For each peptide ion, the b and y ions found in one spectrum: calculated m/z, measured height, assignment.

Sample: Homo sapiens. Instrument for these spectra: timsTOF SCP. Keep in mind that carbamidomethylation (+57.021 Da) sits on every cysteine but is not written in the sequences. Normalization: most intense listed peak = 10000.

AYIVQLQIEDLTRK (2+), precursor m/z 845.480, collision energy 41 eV
348.192	10000 (b3+)
632.373	7163 (y5+)
517.346	6436 (y4+)
235.108	4636 (b2+)
303.214	4214 (y2+)
404.262	3679 (y3+)
1455.853	3679 (y12+)
761.415	3525 (y6+)
1115.642	3372 (y9+)
447.260	2913 (b4+)
874.499	2913 (y7+)
929.545	2490 (b8+)
1002.558	2452 (y8+)
1173.615	2338 (b10+)
1243.700	2222 (y10+)
1342.769	2069 (y11+)
688.403	1763 (b6+)
816.461	1724 (b7+)
575.319	1494 (b5+)

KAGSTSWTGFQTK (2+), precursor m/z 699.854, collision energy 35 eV
532.273	10000 (b6+)
248.160	9502 (y2+)
819.400	8184 (b8+)
257.161	8018 (b3+)
580.309	7437 (y5+)
681.357	7271 (y6+)
1270.606	6777 (y12+)
376.219	5620 (y3+)
954.468	5620 (y8+)
867.436	5288 (y7+)
445.241	4297 (b5+)
876.421	4214 (b9+)
344.193	3884 (b4+)
1199.569	3057 (y11+)
718.352	2314 (b7+)
1023.489	744 (b10+)

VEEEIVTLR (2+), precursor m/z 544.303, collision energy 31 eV
859.488	10000 (y7+)
488.319	5518 (y4+)
730.446	4888 (y6+)
601.403	4443 (y5+)
389.251	2778 (y3+)
229.118	2109 (b2+)
358.161	1987 (b3+)
288.203	1968 (y2+)
487.203	1744 (b4+)
600.288	1643 (b5+)
699.356	1379 (b6+)
988.531	811 (y8+)
800.404	568 (b7+)

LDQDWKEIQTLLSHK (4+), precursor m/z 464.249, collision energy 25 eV
598.854	10000 (y10++)
813.436	9858 (y13++)
691.893	7715 (y11++)
349.713	7500 (y6++)
371.204	7144 (y3+)
472.204	6499 (b4+)
698.420	6284 (y6+)
229.118	5645 (b2+)
915.421	4929 (b7+)
939.562	4929 (y8+)
484.288	3928 (y4+)
826.478	3643 (y7+)
658.283	3000 (b5+)
597.372	1571 (y5+)
1068.605	1571 (y9+)
1370.695	643 (b11+)
1625.865	643 (y13+)

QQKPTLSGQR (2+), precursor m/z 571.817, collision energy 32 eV
758.416	10000 (y7+)
560.315	8408 (y5+)
257.124	3503 (b2+)
360.199	3313 (y3+)
886.510	2803 (y8+)
385.219	1847 (b3+)

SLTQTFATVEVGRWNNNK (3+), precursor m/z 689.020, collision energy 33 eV
818.416	10000 (y14++)
882.445	8555 (y15++)
932.969	8354 (y16++)
558.781	7632 (y9++)
658.839	7563 (y11++)
767.892	7563 (y13++)
694.357	6841 (y12++)
608.315	6646 (y10++)
375.199	6250 (y3+)
888.443	6250 (y7+)
302.171	6118 (b3+)
695.870	6055 (b13++)
531.277	5854 (b5+)
850.430	5659 (b8+)
987.512	3948 (y8+)
1116.554	3093 (y9+)
430.230	2961 (b4+)